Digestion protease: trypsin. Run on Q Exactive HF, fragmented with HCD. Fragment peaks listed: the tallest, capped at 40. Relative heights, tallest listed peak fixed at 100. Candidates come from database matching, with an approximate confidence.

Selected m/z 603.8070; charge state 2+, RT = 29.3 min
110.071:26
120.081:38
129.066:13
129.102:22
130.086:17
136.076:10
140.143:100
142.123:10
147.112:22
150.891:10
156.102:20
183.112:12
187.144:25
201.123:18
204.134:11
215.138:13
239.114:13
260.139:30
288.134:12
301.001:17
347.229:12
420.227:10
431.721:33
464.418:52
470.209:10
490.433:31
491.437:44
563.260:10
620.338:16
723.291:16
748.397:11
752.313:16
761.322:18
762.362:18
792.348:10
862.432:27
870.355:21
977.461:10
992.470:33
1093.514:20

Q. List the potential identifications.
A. LTDEQSWK[Lactyl]K
Probability: 90%

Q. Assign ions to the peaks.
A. 129.102 [y1-H2O]; 130.086 [y1-NH3]; 147.112 [y1]; 187.144 [a2]; 215.138 [b2]; 347.229 [y2]; 620.338 [y4]; 748.397 [y5]; 992.470 [y7]; 1093.514 [y8]

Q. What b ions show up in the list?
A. b2.

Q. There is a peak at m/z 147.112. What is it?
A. At m/z 147.112: y1, corresponding to the last residue (K), charge 1+.

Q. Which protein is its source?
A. Glucose-6-phosphate isomerase (LOC113209585, A0A6J1SQ90, Frankliniella occidentalis), residues 3 to 11.